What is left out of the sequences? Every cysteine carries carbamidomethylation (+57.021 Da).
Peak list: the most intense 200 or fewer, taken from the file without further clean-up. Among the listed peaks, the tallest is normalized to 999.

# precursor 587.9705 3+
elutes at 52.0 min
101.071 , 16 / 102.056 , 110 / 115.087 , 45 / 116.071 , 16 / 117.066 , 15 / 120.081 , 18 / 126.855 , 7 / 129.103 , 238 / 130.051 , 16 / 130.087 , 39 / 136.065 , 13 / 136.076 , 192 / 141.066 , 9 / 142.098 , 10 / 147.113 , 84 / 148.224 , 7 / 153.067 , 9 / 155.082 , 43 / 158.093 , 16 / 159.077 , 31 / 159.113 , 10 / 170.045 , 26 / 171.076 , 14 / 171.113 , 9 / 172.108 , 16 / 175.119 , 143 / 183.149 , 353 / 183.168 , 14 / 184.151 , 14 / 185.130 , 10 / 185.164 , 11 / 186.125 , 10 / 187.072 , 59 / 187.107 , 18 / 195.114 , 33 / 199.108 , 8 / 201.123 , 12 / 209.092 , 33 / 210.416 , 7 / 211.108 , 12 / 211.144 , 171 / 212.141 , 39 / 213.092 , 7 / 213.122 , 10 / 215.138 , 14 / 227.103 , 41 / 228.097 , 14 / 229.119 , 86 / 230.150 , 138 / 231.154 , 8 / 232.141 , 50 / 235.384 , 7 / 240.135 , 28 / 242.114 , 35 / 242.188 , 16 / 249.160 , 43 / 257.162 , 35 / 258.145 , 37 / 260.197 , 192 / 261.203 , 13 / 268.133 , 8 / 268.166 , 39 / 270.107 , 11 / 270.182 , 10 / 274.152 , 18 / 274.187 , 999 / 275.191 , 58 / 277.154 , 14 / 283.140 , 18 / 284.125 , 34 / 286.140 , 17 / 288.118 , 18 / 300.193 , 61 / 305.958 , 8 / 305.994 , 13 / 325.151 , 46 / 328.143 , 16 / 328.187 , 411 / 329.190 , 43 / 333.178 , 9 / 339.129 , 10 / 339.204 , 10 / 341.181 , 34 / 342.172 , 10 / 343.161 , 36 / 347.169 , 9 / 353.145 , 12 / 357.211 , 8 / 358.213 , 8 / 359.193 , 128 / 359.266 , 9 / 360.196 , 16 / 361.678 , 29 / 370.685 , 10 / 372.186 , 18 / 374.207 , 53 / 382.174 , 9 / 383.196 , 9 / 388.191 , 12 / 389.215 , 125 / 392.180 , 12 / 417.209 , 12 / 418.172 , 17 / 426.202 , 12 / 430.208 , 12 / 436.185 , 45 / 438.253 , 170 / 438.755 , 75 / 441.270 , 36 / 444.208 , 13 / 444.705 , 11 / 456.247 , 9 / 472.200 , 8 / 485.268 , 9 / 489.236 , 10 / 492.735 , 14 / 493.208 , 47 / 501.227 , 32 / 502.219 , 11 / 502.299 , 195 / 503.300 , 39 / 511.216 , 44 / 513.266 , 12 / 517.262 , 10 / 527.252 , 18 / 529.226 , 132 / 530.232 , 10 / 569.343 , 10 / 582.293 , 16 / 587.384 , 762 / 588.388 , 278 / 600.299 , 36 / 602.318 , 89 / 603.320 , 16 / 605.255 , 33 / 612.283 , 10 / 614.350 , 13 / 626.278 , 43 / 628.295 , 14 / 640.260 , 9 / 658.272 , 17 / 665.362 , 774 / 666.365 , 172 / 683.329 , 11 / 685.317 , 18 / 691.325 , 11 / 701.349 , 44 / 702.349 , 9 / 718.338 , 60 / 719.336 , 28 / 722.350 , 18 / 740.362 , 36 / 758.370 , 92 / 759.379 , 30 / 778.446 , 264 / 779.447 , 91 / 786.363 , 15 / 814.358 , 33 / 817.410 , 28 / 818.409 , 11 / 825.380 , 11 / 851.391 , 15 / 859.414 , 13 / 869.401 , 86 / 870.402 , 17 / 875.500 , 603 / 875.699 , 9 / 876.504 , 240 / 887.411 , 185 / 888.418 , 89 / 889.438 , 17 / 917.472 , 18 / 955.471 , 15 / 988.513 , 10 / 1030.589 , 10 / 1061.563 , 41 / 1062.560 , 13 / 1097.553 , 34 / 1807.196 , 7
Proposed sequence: TKEPGSTGEPLYLDVR (99%)
Modifications: none
Theoretical neutral mass: 1760.8945 Da
Precursor error: -2.7 ppm
Share of listed intensity explained: 70%
Bonds covered: 14 of 15
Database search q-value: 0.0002
Source protein: Pyruvate:ferredoxin oxidoreductase (pfo, Q183B6)
Position in protein: 330-345
Order not shown by the fragments: T1-K2
Fragment matches:
- y2, 274.19
- y5, 665.36
- y7, 875.50
- internal LDV, 328.19
- internal PL-CO, 183.15
- y6, 778.45
- y7 M+1, 876.50
- y4, 502.30
- Y immonium, 136.08
- b9, 887.41
- y5 M+1, 666.37
- internal PL, 211.14
- y7++, 438.25
- y1, 175.12
- b2, 230.15
- internal PGSTGE, 529.23
- b3, 359.19
- y3, 389.22
- E immonium, 102.06
- b8, 758.37
- y6 M+1, 779.45
- internal PLYLD, 602.32
- b9 M+1, 888.42
- internal LD, 229.12
- b9-H2O, 869.40
- y7++ M+1, 438.76
- internal GE, 187.07
- y2 M+1, 275.19
- internal PLY, 374.21
- b7, 701.35
- internal PG, 155.08
- internal LY-CO, 249.16
- internal LDV M+1, 329.19
- y9, 1061.56
- internal EP, 227.10
- y4 M+1, 503.30
- b2-H2O, 212.14
- internal KE, 258.15
- b6, 600.30
- b8-H2O, 740.36
- internal PGST, 343.16
- y2-NH3, 257.16
- internal PGS, 242.11
- b11, 1097.55
- internal EPG, 284.13
- b3-H2O, 341.18
- internal EP-H2O, 209.09
- y3++, 195.11
- internal TG, 159.08
- b8 M+1, 759.38
- internal KE-H2O, 240.14
- y3-NH3, 372.19
- internal TGE, 288.12
- b9-H2O M+1, 870.40
- b3 M+1, 360.20
- prec-NH3+++, 582.29
- internal PLYLD M+1, 603.32
- y1-NH3, 158.09
- b10++, 492.74
- internal PL-CO M+1, 184.15
- internal LY, 277.15
- y9 M+1, 1062.56
- a9, 859.41
- b9++, 444.21
- b5, 513.27
- internal YLD, 392.18
- internal LD-CO, 201.12
- b9++ M+1, 444.71
- internal TGE-H2O, 270.11
- b2-NH3, 213.12
- internal PGSTGE M+1, 530.23
- b8-H2O++, 370.69
- b4, 456.25
- internal TG-H2O, 141.07
- b7 M+1, 702.35
- y4-NH3, 485.27
- internal EP-CO, 199.11
- b2 M+1, 231.15

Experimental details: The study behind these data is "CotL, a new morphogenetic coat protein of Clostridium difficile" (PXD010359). Source organism: Clostridioides difficile 630. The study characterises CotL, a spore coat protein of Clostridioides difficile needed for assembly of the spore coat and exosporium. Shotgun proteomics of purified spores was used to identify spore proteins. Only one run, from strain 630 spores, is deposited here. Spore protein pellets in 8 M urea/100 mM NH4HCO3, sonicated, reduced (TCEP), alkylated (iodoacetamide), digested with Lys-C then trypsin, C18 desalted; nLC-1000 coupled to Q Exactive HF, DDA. Recorded for this sample: strain: 630; material: spores; extract: total spore proteins, urea 8 M. Digestion of the proteins employed trypsin. Measured on Q Exactive HF (HCD).